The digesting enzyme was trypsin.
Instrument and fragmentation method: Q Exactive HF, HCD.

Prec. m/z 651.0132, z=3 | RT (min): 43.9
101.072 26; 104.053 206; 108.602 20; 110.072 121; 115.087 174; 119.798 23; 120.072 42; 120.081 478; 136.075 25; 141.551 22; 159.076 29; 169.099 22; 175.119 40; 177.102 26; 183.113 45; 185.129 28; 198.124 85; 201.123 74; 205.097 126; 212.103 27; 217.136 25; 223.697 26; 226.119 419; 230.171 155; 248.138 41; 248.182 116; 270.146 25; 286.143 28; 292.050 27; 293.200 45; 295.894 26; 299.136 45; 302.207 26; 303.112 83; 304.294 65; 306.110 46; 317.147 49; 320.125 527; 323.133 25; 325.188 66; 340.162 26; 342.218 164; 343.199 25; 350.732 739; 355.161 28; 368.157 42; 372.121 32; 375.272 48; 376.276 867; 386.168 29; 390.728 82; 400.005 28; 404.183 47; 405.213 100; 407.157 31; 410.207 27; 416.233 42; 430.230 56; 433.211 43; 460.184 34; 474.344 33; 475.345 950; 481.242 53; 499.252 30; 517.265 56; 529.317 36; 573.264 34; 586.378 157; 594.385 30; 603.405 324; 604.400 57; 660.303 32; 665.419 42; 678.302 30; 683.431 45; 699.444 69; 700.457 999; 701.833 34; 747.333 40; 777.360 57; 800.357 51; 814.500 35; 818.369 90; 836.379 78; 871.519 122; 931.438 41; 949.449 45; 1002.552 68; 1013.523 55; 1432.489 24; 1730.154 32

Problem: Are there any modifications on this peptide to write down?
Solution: Yes. Modification(s): a TMT 6/10/11-plex tag on K17.

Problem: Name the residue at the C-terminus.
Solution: Lysine (K).

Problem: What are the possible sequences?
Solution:
#1 FGDLSSASAIMGNPQVK[TMT6plex], probability 99%

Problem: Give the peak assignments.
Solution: 101.072 imm(Q), 104.053 imm(M), 120.081 imm(F), 159.076 SA internal, 177.102 a2, 183.113 LS-H2O internal, 185.129 AI internal, 198.124 PQ-CO internal, 201.123 LS internal, 205.097 b2, 212.103 NP internal, 226.119 PQ internal, 230.171 whole tag, 286.143 GDL internal, 302.207 y3++, 303.112 MGN internal, 317.147 SASA internal, 320.125 b3, 325.188 PQV internal, 340.162 NPQ internal, 342.218 y4-NH3++, 343.199 ASAI internal, 350.732 y4++, 376.276 y1, 405.213 a4, 433.211 b4, 475.345 y2, 586.378 y3-NH3, 603.405 y3, 660.303 b7-H2O, 678.302 b7, 683.431 y4-NH3, 700.457 y4, 747.333 b8-H2O, 814.500 y5, 818.369 b9-H2O, 836.379 b9, 871.519 y6, 1002.552 y7

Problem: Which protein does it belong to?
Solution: Hemoglobin subunit beta-2 (P11517), residues 46 to 62.

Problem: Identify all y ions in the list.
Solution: y1, y2, y3, y4, y5, y6 and y7.